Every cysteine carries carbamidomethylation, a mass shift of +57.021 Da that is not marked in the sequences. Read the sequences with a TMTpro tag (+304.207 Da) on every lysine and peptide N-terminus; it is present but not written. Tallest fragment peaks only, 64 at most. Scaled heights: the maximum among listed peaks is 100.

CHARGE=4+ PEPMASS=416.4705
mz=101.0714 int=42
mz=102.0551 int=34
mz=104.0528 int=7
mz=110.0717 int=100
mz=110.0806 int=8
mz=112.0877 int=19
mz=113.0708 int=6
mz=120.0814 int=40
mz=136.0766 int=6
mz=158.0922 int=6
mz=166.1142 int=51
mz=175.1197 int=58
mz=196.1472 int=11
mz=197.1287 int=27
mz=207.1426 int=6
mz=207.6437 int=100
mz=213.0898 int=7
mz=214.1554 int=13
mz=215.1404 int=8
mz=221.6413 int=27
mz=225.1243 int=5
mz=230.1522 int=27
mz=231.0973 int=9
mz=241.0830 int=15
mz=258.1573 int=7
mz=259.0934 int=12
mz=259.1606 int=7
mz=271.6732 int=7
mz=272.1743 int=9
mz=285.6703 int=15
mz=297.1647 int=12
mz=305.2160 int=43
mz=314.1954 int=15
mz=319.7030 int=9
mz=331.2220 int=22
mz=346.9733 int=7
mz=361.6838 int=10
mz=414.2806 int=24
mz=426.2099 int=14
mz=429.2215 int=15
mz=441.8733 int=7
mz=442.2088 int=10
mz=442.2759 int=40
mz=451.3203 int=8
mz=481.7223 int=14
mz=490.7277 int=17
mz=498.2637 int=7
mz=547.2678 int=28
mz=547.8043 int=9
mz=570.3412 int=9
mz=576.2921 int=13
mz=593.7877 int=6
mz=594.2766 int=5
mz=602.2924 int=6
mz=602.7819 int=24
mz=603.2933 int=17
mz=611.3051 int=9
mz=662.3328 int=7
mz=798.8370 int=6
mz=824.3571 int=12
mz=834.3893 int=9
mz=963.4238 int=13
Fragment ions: 175.1197 (y1 +R) | 331.2220 (y2 +R) | 166.1142 (y2(2+)) | 297.1647 (y4(2+) +FD) | 361.6838 (y5(2+) +E) | 426.2099 (y6(2+) +E) | 490.7277 (y7(2+) +E) | 547.2678 (y8(2+) +I) | 611.3051 (y9(2+) +Q) | 442.2759 (b1 +H) | 221.6413 (b1(2+)) | 570.3412 (b2 +Q) | 285.6703 (b2(2+)) | 158.0922 (y1-NH3) | 314.1954 (y2-NH3) | 429.2215 (y3-NH3) | 576.2921 (y4-NH3) | 834.3893 (y6-NH3) | 963.4238 (y7-NH3) | 481.7223 (y7-H2O(2+)) | 602.2924 (y9-H2O(2+)) | 602.7819 (y9-NH3(2+)) | 414.2806 (a1) | 231.0973 (int. EE-CO) | 241.0830 (int. EE-H2O) | 259.0934 (int. EE) | 101.0714 (imm. Q) | 102.0551 (imm. E) | 110.0717 (imm. H) | 112.0877 (imm. R-NH3) | 120.0814 (imm. F) | 305.2160 (cleaved tag)
Best candidate: HQIEEEFDRR
ID confidence: 0.99
Other contenders: -
Modifications: only the fixed ones; Calculated monoisotopic mass: 1661.8446 Da; Matched intensity: 67%; Bond coverage: 8 of 9; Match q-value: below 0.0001; Protein: Huntingtin (Htt, P42859); Position in protein: 3078-3087; Species: Mus musculus; Observed mass: 1661.853 Da

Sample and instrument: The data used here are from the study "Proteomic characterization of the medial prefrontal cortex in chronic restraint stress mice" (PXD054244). Organism of origin: Mus musculus. Experimental condition: material: medial prefrontal cortex. Digestion: trypsin. Instrument of acquisition: Orbitrap Fusion Lumos.